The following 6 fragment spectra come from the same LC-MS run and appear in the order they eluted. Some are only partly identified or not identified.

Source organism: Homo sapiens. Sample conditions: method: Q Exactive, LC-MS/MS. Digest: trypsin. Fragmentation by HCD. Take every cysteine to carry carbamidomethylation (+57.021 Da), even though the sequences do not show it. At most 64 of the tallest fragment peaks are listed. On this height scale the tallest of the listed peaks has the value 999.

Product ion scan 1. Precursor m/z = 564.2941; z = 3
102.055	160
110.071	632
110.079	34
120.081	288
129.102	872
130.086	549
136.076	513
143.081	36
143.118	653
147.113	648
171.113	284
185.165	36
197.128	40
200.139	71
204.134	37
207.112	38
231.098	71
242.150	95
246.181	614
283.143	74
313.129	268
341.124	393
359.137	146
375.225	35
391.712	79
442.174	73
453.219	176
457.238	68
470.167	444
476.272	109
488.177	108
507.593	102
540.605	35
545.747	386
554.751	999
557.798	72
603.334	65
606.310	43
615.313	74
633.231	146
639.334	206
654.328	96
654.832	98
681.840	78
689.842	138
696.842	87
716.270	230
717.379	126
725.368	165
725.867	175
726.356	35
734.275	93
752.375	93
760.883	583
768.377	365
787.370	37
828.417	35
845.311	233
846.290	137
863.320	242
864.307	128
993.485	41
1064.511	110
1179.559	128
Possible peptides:
  AVAAAKDAFENGRWGK - 99%
Mass error: +1.0 ppm | Protein match: Cytosolic 10-formyltetrahydrofolate dehydrogenase (ALDH1L1, O75891) | Measured neutral mass: 1689.860 Da
Annotation: 129.102 (y1-H2O+) | 143.118 (a2+) | 147.113 (y1+) | 760.883 (y14++) | 130.086 (y1-NH3+) | 120.081 (imm(F)) | 171.113 (b2+) | 725.867 (y13++ M+1) | 725.368 (y13++) | 102.055 (imm(E)) | 689.842 (y12++) | 1179.559 (y10+) | 717.379 (y6+) | 507.593 (y14+++) | 654.832 (y11++ M+1) | 654.328 (y11++) | 242.150 (b3+) | 752.375 (y14-NH3++) | 603.334 (y5+) | 993.485 (y8+) | 204.134 (y2+) | 828.417 (b9-NH3+)

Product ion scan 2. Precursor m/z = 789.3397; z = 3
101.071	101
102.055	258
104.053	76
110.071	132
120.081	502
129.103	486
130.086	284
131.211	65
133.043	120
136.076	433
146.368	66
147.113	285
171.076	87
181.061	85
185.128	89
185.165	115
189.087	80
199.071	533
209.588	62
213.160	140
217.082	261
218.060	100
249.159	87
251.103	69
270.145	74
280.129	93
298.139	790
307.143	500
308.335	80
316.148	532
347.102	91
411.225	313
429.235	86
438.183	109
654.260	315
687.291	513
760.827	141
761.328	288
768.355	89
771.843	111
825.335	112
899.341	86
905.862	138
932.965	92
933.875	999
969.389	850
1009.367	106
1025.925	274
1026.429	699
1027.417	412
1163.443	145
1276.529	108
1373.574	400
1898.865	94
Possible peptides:
  ESVLAGCEFPLHQEN[Deamidated]SEMCK - 75%
  ESVLAGCEFPLHQ[Deamidated]ENSEMCK - 20%
Localization is not certain.
Protein match: Microsomal triglyceride transfer protein large subunit (MTTP, P55157) | Measured neutral mass: 2364.997 Da
Annotation, taking the likeliest candidate: 933.875 (y15++) | 969.389 (y16++) | 298.139 (b3-H2O+) | 199.071 (b2-H2O+) | 316.148 (b3+) | 687.291 (y11++) | 120.081 (imm(F)) | 307.143 (y2+) | 129.103 (y1-H2O+) | 1373.574 (y11+) | 654.260 (y5+) | 411.225 (b4-H2O+) | 147.113 (y1+) | 130.086 (y1-NH3+) | 1025.925 (y17++) | 217.082 (b2+) | 102.055 (a1+) | 1163.443 (y9+) | 760.827 (y12++) | 213.160 (internal-VL) | 110.071 (imm(H)) | 133.043 (imm(C(cam))) | 185.165 (internal-VL-CO) | 825.335 (y13++) | 438.183 (y3+) | 1276.529 (y10+) | 1009.367 (y8-NH3+) | 101.071 (imm(Q)) | 218.060 (internal-GC) | 347.102 (internal-GCE) | 185.128 (internal-LA) | 429.235 (b4+) | 189.087 (a2+) | 104.053 (imm(M))

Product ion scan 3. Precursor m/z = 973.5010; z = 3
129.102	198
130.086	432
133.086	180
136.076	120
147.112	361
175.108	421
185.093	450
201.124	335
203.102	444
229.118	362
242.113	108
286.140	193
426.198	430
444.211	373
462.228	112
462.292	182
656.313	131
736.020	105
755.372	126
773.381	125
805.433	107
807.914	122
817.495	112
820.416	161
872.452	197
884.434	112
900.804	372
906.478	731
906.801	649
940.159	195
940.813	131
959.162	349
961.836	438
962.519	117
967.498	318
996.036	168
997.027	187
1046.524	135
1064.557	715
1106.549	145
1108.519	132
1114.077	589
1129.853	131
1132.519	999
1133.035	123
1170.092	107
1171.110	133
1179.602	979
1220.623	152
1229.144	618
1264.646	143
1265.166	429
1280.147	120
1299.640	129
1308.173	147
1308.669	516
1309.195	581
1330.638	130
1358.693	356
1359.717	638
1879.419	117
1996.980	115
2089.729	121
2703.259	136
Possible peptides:
  TTTSAVMVHCLRQKTEEELLETTLK - 90%
Mass error: -2.6 ppm | Protein match: Liver carboxylesterase 1 (CES1, P23141) | Measured neutral mass: 2917.481 Da
Annotation: 1179.602 (y19++) | 1064.557 (y17++) | 1229.144 (y20++) | 1114.077 (y18++) | 185.093 (b2-H2O+) | 203.102 (b2+) | 130.086 (y1-NH3+) | 175.108 (a2+) | 444.211 (b5-H2O+) | 147.112 (y1+) | 1358.693 (y23++) | 967.498 (p-H2O+++) | 129.102 (y1-H2O+) | 872.452 (y22+++) | 286.140 (b3-H2O+) | 462.292 (y4+) | 996.036 (y16++) | 1220.623 (y20-NH3++) | 1308.173 (y22++) | 1264.646 (y21++) | 1171.110 (y19-NH3++) | 773.381 (b8-H2O+) | 817.495 (y7+) | 462.228 (b5+)

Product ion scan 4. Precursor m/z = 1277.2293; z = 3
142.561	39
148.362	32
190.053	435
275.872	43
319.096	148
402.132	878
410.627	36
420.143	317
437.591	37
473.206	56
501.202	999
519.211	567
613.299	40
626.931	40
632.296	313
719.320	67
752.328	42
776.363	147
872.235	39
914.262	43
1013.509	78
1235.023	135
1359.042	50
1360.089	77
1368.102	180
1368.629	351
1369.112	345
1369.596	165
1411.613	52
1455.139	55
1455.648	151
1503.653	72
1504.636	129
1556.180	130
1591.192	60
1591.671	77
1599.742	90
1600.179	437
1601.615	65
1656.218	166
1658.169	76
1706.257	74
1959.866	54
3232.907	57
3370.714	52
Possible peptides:
  [Acetyl]-M[Oxidation]ETVISSDSSPAVENEHPQETPESNNSVYTSFMK - 90%
Mass error: +1.1 ppm | Protein match: 5'-AMP-activated protein kinase subunit gamma-1 (PRKAG1, P54619) | Measured neutral mass: 3828.666 Da
Annotation: 501.202 (b4-H2O+) | 402.132 (b3-H2O+) | 519.211 (b4+) | 1600.179 (b29-H2O++) | 190.053 (b1+) | 420.143 (b3+) | 632.296 (b5+) | 1368.102 (y24++) | 1656.218 (y30++) | 1455.648 (y26++ M+1) | 319.096 (b2+) | 776.363 (y6+) | 1556.180 (y28++) | 1503.653 (y13+) | 719.320 (b6+) | 1591.192 (y29-NH3++) | 1455.139 (y26++) | 1411.613 (y25++) | 752.328 (y13++) | 613.299 (y5+)

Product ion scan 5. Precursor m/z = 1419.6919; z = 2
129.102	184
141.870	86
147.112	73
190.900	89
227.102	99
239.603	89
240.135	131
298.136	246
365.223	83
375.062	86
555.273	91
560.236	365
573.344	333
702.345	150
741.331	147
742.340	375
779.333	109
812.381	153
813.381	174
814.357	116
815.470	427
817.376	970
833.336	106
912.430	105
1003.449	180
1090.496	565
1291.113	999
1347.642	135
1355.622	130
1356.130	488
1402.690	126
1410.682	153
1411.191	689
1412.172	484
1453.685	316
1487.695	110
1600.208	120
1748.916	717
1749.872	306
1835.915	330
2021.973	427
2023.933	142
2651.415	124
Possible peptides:
  KEPEAFDWSPVVTYVCDLEGNRVK - 90%
Mass error: -0.1 ppm | Protein match: Nicotinamide N-methyltransferase (NNMT, P40261) | Measured neutral mass: 2837.369 Da
Annotation: 1291.113 (y22++) | 817.376 (b7+) | 1748.916 (y15+) | 1411.191 (p-NH3++) | 1090.496 (b9+) | 815.470 (y7+) | 2021.973 (y17+) | 560.236 (internal-PEAFD) | 573.344 (y5+) | 1835.915 (y16+) | 1453.685 (y12+) | 298.136 (internal-PEA) | 129.102 (y1-H2O+) | 1003.449 (b8+) | 1410.682 (p-H2O++) | 702.345 (b6+) | 2023.933 (b17+) | 240.135 (b2-H2O+) | 1355.622 (y23++) | 227.102 (internal-EP) | 555.273 (b5+) | 147.112 (y1+)

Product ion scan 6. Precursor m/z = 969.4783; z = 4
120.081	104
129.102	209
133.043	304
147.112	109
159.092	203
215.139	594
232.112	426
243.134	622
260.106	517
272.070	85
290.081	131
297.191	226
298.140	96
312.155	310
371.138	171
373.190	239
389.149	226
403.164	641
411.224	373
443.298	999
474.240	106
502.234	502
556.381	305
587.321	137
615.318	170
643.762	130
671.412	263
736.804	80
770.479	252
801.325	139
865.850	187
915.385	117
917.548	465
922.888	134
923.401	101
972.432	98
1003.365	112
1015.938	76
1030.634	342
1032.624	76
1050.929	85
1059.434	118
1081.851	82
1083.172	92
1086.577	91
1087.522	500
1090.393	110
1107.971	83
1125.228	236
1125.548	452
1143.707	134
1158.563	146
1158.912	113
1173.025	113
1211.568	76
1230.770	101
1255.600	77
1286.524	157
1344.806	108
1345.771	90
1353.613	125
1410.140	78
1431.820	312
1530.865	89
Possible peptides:
  IECVLPENCRCGESPVWEEVSNSLLFVDIPAKK - 90%
Mass error: +2.6 ppm | Protein match: Regucalcin (RGN, Q15493) | Measured neutral mass: 3873.884 Da
Annotation: 443.298 (y4+) | 403.164 (b3+) | 243.134 (b2+) | 215.139 (a2+) | 260.106 (internal-CV) | 502.234 (b4+) | 1087.522 (y28+++) | 917.548 (y8+) | 232.112 (internal-CV-CO) | 1030.634 (y9+) | 1431.820 (y13+) | 556.381 (y5+) | 133.043 (imm(C(cam))) | 671.412 (y6+) | 770.479 (y7+) | 373.190 (internal-CVL) | 1125.228 (y29+++) | 389.149 (internal-ECV) | 297.191 (internal-PAK) | 129.102 (y1-H2O+) | 159.092 (imm(W)) | 371.138 (internal-ECV-H2O) | 615.318 (b5+) | 587.321 (a5+) | 1143.707 (y10+) | 290.081 (internal-EC) | 1173.025 (b19++) | 147.112 (y1+) | 1344.806 (y12+) | 474.240 (a4+) | 120.081 (imm(F)) | 1530.865 (y14+) | 272.070 (internal-EC-H2O) | 1211.568 (y31+++)